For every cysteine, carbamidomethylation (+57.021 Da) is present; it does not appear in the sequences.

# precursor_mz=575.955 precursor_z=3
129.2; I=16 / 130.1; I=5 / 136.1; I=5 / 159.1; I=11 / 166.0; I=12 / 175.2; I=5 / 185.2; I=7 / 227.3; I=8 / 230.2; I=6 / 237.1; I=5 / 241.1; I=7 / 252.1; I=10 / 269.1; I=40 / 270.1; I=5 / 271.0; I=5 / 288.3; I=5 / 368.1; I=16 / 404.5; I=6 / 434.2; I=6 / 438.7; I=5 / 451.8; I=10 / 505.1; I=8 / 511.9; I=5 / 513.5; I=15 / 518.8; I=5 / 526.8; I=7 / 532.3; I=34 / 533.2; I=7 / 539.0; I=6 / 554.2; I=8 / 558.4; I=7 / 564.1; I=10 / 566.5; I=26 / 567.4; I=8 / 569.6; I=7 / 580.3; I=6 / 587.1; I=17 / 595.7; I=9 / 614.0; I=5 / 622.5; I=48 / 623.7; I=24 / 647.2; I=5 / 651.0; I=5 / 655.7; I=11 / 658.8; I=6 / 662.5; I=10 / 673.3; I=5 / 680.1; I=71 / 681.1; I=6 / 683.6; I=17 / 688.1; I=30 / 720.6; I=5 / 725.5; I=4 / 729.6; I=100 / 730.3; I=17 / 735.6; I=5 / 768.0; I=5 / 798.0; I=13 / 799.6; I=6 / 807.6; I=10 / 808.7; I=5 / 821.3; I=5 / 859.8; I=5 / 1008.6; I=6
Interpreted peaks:
166.0  y2 2+
175.2  y1
241.1  a2
269.1  b2
368.1  b3
513.5  y9 2+
532.3  y14 3+
554.2  b5
587.1  y10 2+
622.5  y11 2+
680.1  y12 2+
729.6  y13 2+
798.0  y14 2+
Top hit: MHVDAFPSNPIGERR (99%)
PTMs: none
Calculated monoisotopic mass: 1724.8417 Da
Cleavages seen: 8 of 14
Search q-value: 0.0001

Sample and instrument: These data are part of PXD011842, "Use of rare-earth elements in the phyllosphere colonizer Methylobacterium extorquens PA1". Sample source (organism): Methylorubrum extorquens PA1. Sample conditions: strain: PA1; material: bacterial cells; setting: in planta (Arabidopsis thaliana phyllosphere). Proteins were subjected to digestion with trypsin. The mass spectrometer used was Orbitrap Fusion, with HCD as the fragmentation method. The fragment scans are low resolution (about ±0.5 m/z).